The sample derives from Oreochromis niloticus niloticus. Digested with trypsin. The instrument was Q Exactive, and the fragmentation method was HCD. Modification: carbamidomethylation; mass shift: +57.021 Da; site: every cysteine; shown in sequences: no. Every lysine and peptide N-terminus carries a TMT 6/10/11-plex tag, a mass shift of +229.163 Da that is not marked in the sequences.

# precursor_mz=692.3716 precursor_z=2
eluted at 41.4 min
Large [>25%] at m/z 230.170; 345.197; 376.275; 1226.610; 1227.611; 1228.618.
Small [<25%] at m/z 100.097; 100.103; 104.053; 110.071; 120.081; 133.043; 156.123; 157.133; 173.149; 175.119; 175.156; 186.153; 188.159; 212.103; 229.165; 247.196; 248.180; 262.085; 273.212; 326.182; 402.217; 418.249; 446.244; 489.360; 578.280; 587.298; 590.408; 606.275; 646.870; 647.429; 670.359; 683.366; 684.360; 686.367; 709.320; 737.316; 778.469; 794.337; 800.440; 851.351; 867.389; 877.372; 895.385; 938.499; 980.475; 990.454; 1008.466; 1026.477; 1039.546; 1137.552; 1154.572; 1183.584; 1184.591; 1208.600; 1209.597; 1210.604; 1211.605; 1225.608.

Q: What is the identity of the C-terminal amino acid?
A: Residue: lysine (K).

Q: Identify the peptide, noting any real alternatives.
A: DTCMGTLK
Reliability: 0.99
Runners-up: none

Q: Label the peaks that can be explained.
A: 376.275 -> y1, 489.360 -> y2, 590.408 -> y3, 647.429 -> y4, 778.469 -> y5, 938.499 -> y6, 1039.546 -> y7, 345.197 -> b1, 446.244 -> b2, 606.275 -> b3, 737.316 -> b4, 794.337 -> b5, 895.385 -> b6, 1008.466 -> b7, 877.372 -> b6-H2O, 990.454 -> b7-H2O, 418.249 -> a2, 578.280 -> a3, 709.320 -> a4, 867.389 -> a6, 980.475 -> a7, 683.366 -> precursor-H2O++, 262.085 -> int TC, 104.053 -> imm(M), 133.043 -> imm(C(cam)), 230.170 -> whole tag

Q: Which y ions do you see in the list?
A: y1, y2, y3, y4, y5, y6 and y7.

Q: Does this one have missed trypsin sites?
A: Zero missed sites.

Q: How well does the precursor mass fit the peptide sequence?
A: Calculation gives m/z 692.3725, hence an error of -1.2 ppm.